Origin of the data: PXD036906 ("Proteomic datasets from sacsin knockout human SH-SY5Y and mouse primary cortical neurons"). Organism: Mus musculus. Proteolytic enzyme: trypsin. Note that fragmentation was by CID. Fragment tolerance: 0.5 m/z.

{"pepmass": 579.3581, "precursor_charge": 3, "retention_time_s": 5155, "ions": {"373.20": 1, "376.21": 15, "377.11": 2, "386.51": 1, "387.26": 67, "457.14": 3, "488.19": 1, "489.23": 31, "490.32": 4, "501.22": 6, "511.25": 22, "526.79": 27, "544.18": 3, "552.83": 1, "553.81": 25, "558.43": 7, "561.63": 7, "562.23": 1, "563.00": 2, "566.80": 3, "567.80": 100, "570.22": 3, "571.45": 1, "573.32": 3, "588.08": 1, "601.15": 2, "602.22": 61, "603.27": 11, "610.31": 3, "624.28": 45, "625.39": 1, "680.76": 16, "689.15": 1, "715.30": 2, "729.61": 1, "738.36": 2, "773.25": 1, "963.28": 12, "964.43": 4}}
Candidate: (+229.16)-EGK(+229.16)PC(+47.98)IIIK(+229.16) 90%
Chemical formula: C69[13C]12H141N14[15N]3O21S; Theoretical neutral mass: 1735.0522 Da; Cleavages seen: 5 of 8; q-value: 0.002; Species: Mus musculus; Precursor neutral mass: 1735.052 Da; Residues the ladder does not order: E1-K3, P4-C5
Fragment ions: y(1)+ 376.21 | y(1)+ iso1 377.11 | b(3)++ 387.26 | y(2)+ 489.23 | y(2)+ iso1 490.32 | b(5)++ 511.25 | b(6)++ 567.80 | p-H2O+++ 573.32 | y(3)+ 602.22 | y(3)+ iso1 603.27 | b(7)++ 624.28 | b(8)++ 680.76 | y(4)+ 715.30 | y(6)+ 963.28 | y(6)+ iso1 964.43